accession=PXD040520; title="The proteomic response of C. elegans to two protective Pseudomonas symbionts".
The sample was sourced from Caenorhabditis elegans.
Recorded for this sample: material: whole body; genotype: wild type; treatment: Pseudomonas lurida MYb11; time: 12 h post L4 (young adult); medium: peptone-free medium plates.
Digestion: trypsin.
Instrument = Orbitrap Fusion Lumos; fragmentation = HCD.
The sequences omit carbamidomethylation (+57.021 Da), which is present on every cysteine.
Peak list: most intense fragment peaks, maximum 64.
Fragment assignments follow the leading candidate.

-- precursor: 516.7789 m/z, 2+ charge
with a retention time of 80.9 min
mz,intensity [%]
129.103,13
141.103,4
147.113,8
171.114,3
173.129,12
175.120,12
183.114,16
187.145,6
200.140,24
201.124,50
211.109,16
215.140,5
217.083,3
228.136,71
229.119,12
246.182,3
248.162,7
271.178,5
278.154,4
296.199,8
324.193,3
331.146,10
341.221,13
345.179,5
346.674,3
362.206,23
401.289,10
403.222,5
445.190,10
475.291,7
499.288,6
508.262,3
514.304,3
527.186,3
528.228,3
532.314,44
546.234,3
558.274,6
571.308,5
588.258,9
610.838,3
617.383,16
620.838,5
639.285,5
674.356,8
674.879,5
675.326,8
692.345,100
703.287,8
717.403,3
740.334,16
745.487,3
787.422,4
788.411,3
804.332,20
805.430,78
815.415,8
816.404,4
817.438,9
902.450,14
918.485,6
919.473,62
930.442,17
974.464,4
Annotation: 147.113 -> y1, 248.162 -> y2, 362.206 -> y3, 475.291 -> y4, 532.314 -> y5, 692.345 -> y6, 346.674 -> y6++, 805.430 -> y7, 403.222 -> y7++, 919.473 -> y8, 228.136 -> b2, 341.221 -> b3, 558.274 -> b5, 129.103 -> y1-H2O, 345.179 -> y3-NH3, 514.304 -> y5-H2O, 787.422 -> y7-H2O, 902.450 -> y8-NH3, 211.109 -> b2-NH3, 324.193 -> b3-NH3, 200.140 -> a2, 171.114 -> internal GL, 331.146 -> internal ICG, 445.190 -> internal NICG
Proposed peptide: INICGLNTK 99%
Modified residues: only the fixed ones | Molecular formula: C43H77N13O14S | Theoretical neutral mass: 1031.5434 Da | Explained intensity: 61%